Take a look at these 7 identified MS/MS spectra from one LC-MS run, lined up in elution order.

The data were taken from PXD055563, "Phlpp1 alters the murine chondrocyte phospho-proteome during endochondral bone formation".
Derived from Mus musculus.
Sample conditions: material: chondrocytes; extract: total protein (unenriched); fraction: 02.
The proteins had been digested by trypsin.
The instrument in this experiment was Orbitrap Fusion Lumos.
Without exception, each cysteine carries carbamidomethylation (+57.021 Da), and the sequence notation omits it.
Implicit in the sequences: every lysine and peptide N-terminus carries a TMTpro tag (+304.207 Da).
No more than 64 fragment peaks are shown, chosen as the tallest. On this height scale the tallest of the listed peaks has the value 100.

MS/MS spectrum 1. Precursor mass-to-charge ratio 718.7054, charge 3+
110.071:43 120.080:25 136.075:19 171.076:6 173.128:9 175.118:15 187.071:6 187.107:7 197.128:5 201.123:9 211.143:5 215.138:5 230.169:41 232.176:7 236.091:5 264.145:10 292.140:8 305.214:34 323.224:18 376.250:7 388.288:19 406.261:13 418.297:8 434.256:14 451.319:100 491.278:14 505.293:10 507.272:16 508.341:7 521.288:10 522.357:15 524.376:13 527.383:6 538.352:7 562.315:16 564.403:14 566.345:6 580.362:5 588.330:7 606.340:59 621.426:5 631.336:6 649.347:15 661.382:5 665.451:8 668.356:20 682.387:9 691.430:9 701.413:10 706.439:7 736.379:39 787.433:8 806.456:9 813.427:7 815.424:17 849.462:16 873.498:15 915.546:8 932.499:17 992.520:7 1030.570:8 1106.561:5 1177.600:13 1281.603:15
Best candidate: SDVLSGENAYMCAK as its M+1 isotope
Reliability: 0.90
Annotation: 136.075 Y immonium, 305.214 tag ion, 451.319 y1, 507.272 b2, 522.357 y2, 588.330 b3-18, 606.340 b3, 682.387 y3, 701.413 b4-18, 806.456 b5, 813.427 y4, 992.520 b7, 1106.561 b8, 1177.600 b9

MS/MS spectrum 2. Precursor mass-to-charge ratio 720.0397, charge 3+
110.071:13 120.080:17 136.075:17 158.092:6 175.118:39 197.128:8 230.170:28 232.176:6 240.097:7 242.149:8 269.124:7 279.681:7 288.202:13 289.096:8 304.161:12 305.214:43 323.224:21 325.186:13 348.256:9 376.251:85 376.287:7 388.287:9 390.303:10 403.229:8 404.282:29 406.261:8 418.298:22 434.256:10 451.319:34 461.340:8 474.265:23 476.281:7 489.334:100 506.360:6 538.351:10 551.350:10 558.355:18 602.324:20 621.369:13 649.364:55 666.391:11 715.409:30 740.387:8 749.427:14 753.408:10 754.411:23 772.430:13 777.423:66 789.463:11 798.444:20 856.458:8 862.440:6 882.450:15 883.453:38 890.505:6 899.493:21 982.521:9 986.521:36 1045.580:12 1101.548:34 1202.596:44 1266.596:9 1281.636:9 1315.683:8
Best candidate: ALCQITDSTM[Oxidation]LQAVER as its M+2 isotope
Reliability: 0.99
Annotation: 158.092 y1-17, 175.118 y1, 242.149 internal QI, 289.096 internal CQ, 304.161 y2, 305.214 tag ion, 348.256 a1, 376.251 b1, 403.229 y3, 461.340 a2, 474.265 y4, 489.334 b2, 602.324 y5, 621.369 a3, 649.364 b3, 715.409 y6, 749.427 a4, 777.423 b4, 798.444 y7-64, 862.440 y7, 890.505 b5, 899.493 y8-64, 986.521 y9-64, 1101.548 y10-64, 1202.596 y11-64, 1266.596 y11, 1315.683 y12-64

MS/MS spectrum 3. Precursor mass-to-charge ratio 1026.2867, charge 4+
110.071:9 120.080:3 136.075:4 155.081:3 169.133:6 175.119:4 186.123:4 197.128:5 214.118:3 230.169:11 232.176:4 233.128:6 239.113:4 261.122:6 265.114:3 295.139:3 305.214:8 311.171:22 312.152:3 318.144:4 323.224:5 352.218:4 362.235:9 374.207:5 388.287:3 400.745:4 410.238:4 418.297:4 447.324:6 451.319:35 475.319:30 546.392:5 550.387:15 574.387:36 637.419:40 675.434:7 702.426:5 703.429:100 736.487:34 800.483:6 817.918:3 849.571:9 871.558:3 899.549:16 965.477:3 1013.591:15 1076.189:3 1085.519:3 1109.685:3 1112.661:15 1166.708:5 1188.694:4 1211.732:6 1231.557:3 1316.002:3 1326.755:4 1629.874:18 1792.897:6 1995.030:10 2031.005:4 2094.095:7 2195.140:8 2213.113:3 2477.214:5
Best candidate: GLVEPVNVVDNGDGTHTVTYTPSQEGPYIVSVK plus a sodium ion in place of a proton (+21.982 Da), site not determined
Reliability: 0.90
Annotation: 110.071 H immonium, 136.075 Y immonium, 155.081 internal GP, 169.133 internal PV-28, 186.123 internal VN-28, 197.128 internal PV, 214.118 internal VN, 233.128 internal PY-28, 239.113 internal TH, 261.122 internal PY, 305.214 tag ion, 311.171 internal PVN, 318.144 internal GPY, 362.235 b1, 374.207 internal PYI, 410.238 internal PVNV, 447.324 a2, 451.319 y1, 475.319 b2, 546.392 a3, 550.387 y2, 574.387 b3, 637.419 y3, 675.434 a4, 703.429 b4, 736.487 y4, 800.483 b5, 849.571 y5, 871.558 a6, 899.549 b6, 1013.591 b7, 1109.685 y7, 1112.661 b8, 1166.708 y8, 1211.732 b9, 1326.755 b10, 1629.874 y12, 1995.030 y15, 2094.095 y16, 2195.140 y17

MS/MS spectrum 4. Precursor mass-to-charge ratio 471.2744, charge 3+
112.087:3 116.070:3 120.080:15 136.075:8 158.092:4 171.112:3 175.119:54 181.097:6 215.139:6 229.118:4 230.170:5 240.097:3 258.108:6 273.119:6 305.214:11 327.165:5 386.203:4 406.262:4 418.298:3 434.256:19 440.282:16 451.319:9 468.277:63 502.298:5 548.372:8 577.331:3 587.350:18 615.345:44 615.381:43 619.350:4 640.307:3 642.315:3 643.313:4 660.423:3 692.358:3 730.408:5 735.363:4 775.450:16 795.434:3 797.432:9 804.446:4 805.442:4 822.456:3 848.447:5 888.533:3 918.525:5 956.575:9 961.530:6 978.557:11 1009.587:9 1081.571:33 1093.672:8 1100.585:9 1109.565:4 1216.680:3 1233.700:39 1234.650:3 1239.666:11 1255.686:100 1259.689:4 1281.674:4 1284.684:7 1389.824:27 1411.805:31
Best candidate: EIIDLVLDR with a sodium ion in place of a proton (+21.982 Da) (unlocalised)
Reliability: 0.90
Annotation: 112.087 R-17 immonium, 158.092 y1-17, 175.119 y1, 273.119 y2-17, 305.214 tag ion, 386.203 y3-17, 406.262 a1, 434.256 b1, 502.298 y4, 615.381 y5, 660.423 b3, 735.363 y6-17, 797.432 b4, 848.447 y7-17, 961.530 y8-17, 978.557 y8, 1009.587 b6, 1411.805 precursor

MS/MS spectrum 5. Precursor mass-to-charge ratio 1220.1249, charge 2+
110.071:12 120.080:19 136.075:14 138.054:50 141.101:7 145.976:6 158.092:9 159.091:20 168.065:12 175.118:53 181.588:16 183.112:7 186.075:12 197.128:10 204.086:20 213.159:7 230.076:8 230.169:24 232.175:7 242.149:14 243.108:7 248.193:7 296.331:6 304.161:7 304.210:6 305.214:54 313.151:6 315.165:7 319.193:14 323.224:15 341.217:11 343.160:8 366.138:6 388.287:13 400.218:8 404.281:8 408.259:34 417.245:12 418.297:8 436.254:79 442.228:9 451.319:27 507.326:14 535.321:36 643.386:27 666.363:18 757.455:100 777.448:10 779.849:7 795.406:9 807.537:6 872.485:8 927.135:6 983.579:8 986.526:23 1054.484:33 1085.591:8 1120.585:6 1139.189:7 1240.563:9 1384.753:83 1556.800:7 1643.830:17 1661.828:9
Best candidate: MVMESGDWLVGGDLQVLER as its M+1 isotope
Reliability: 0.99
Annotation: 158.092 y1-17, 159.091 W immonium, 175.118 y1, 213.159 internal LV, 230.076 internal GGD, 242.149 internal LQ, 304.161 y2, 305.214 tag ion, 341.217 internal LQV, 343.160 internal GGDL, 400.218 y3-17, 408.259 a1, 417.245 y3, 436.254 b1, 507.326 a2, 535.321 b2, 666.363 b3, 757.455 y6, 795.406 b4, 872.485 y7, 986.526 y9, 1054.484 b7, 1085.591 y10, 1240.563 b8, 1384.753 y12, 1556.800 y14, 1643.830 y15

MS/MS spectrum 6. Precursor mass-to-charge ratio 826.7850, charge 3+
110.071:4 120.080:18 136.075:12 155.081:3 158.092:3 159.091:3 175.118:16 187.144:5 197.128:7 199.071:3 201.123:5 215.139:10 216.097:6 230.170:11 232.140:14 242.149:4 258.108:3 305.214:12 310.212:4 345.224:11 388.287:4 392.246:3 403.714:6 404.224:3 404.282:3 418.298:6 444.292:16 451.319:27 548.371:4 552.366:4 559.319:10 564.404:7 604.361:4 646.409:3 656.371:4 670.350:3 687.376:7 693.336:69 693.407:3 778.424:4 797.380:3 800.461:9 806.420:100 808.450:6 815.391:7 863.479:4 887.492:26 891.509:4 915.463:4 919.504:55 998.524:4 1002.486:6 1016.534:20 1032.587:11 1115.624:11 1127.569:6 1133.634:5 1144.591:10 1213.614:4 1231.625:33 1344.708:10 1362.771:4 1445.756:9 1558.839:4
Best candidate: SEGDLILTLSQESLQDVLGR as its M+1 isotope
Reliability: 0.99
Annotation: 158.092 y1-17, 175.118 y1, 187.144 internal LT-28, 197.128 internal LT-18, 201.123 internal LS, 215.139 internal LT, 216.097 internal SQ, 232.140 y2, 242.149 internal LQ, 258.108 internal QE, 305.214 tag ion, 345.224 y3, 392.246 b1, 444.292 y4, 559.319 y5, 670.350 y6-17, 687.376 y6, 693.336 b4, 778.424 a5, 800.461 y7, 806.420 b5, 887.492 y8, 891.509 a6, 919.504 b6, 998.524 y9-18, 1016.534 y9, 1032.587 b7, 1115.624 b8-18, 1127.569 y10-17, 1133.634 b8, 1144.591 y10, 1213.614 y11-18, 1231.625 y11, 1344.708 y12, 1445.756 y13, 1558.839 y14

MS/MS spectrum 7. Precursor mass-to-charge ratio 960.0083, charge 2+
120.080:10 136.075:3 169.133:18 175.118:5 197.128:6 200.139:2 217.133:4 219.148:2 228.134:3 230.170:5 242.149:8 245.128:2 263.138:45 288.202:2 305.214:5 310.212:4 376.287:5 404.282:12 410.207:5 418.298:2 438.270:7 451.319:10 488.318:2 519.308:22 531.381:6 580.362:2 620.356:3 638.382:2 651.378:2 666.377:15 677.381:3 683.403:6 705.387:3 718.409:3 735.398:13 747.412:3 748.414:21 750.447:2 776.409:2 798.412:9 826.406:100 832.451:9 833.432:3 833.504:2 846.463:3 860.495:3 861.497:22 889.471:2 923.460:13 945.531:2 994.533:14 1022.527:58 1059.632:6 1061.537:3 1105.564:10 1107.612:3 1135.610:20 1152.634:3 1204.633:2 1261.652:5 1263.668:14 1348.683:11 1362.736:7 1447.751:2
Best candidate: VDFCPVLQVFFPF
Reliability: 0.99
Annotation: 120.080 F immonium, 169.133 internal PV-28, 197.128 internal PV, 200.139 internal QV-28, 228.134 internal QV, 242.149 internal LQ, 245.128 y2-18, 263.138 y2, 305.214 tag ion, 310.212 internal PVL, 376.287 a1, 404.282 b1, 410.207 y3, 438.270 internal PVLQ, 519.308 b2, 638.382 a3, 666.377 b3, 798.412 a4, 826.406 b4, 923.460 b5, 994.533 a6, 1022.527 b6, 1107.612 a7, 1135.610 b7, 1263.668 b8, 1362.736 b9